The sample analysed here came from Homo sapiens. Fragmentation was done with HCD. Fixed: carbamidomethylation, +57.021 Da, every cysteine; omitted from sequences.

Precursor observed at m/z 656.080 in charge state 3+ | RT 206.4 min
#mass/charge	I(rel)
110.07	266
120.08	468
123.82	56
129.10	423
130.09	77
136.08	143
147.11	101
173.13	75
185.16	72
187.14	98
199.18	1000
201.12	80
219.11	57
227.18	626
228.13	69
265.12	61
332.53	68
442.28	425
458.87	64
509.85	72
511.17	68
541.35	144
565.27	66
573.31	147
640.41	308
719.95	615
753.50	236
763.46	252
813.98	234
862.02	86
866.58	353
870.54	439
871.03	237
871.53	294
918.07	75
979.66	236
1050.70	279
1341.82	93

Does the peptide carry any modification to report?
Negative.

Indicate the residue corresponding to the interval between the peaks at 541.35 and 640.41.
Measured gap 99.06 versus residue mass 99.07: a match to valine (V).

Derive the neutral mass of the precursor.
A neutral mass of 1965.218 Da follows from (m/z − 1.00728) × 3.

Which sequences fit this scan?
ILLTSPGPHALLLVVPLGR (0.99)

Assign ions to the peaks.
- y4, 442.28
- y5, 541.35
- y6, 640.41
- y7, 753.50
- y8, 866.58
- y9, 979.66
- y10, 1050.70
- y13, 1341.82
- y14++, 719.95
- y15++, 763.46
- y16++, 813.98
- y17++, 870.54
- b2, 227.18
- y17-NH3++, 862.02
- y18-H2O++, 918.07
- a2, 199.18
- internal PGPHAL, 573.31
- H immonium, 110.07

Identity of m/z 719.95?
The peak at m/z 719.95 belongs to y14++, i.e. the last 14 residues (PGPHALLLVVPLGR), charge 2+.